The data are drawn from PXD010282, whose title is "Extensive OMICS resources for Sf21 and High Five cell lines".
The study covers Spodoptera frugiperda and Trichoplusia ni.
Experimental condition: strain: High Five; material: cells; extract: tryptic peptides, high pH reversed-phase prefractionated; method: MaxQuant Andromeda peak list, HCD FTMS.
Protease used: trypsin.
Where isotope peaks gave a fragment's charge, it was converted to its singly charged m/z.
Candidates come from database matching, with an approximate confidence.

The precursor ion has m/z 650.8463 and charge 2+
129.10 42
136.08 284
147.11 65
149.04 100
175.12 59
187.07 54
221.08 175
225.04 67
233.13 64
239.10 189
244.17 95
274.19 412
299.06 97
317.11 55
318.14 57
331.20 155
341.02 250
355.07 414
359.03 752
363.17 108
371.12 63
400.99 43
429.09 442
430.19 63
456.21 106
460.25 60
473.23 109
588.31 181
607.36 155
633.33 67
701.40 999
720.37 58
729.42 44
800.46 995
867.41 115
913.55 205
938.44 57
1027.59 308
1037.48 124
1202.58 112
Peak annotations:
mz,ion
175.12,y1 +R
274.19,y2 +V
460.25,y4 +AD
588.31,y5 +Q
701.40,y6 +L
800.46,y7 +V
913.55,y8 +L
1027.59,y9 +N
187.07,b2 +AN[+0.9840]
371.12,b4-NH3
317.11,internal N[+0.9840]SN
430.19,internal N[+0.9840]SNL
Candidate peptides:
* AN[+0.9840]SNLVLQADVR (confidence 98%)
Modifications: deamidation on N2
Chemical formula: C54H93N17O20
Monoisotopic mass: 1299.6783 Da
Explained intensity: 44%
Bonds covered: 9 of 11
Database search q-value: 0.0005
Order taken from the database: A1-N2, A9-D10